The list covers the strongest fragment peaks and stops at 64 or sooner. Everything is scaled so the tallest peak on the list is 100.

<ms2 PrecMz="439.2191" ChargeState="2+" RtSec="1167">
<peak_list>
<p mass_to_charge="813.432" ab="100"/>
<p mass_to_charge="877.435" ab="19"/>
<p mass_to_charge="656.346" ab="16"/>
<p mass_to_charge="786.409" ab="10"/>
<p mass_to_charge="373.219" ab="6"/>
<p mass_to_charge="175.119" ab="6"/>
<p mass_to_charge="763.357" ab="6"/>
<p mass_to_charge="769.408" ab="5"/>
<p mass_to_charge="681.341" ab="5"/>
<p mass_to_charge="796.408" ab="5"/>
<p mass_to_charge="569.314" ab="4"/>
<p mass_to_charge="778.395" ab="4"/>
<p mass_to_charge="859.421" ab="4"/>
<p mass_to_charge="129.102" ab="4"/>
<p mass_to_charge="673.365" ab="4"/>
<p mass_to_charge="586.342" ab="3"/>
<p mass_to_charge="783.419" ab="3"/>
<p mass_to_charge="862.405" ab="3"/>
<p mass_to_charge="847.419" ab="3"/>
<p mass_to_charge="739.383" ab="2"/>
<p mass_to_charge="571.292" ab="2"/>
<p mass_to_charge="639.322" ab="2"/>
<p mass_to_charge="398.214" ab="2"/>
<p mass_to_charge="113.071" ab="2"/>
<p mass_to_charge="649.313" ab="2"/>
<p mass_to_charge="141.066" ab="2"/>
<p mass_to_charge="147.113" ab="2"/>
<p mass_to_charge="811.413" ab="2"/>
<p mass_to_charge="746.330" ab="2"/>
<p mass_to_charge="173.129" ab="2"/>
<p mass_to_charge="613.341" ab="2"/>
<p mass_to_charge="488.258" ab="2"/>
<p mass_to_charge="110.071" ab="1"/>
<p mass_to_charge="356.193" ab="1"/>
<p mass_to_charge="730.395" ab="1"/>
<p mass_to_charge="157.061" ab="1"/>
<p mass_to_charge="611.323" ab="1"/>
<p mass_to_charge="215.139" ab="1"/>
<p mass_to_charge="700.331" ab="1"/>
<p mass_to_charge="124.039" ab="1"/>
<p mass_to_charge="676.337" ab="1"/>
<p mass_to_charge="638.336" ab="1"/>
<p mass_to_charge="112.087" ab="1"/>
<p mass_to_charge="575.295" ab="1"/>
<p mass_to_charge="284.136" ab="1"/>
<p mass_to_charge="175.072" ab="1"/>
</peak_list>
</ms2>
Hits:
1. GM(+15.99)SGRPTR (0.99)
PTMs: oxidation on M2; Mass error: +0.1 ppm; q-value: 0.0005; Neutral mass: 876.424 Da; Stretches of unproven order: G1-M2, G4-R5, P6-T7
Peak labels:
  175.119 y1
  373.219 y3
  586.342 y5
  673.365 y6
  356.193 y3-NH3
  569.314 y5-NH3
  656.346 y6-NH3
  141.066 b2-CH4SO
  639.322 b7-CH4SO
  877.435 precursor
  112.087 imm R-NH3

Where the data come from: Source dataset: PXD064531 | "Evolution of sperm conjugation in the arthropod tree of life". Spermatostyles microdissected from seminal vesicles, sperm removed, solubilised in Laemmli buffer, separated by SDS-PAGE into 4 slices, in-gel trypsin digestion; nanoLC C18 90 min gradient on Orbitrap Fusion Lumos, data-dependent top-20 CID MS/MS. The sample: organism: Cuerna striata; material: spermatostyles (pooled from several males); extract: SDS-PAGE gel slice, in-gel tryptic digest; fraction: gel slice 4. The peptides come from proteins digested with trypsin. Which instrument? Orbitrap Fusion Lumos.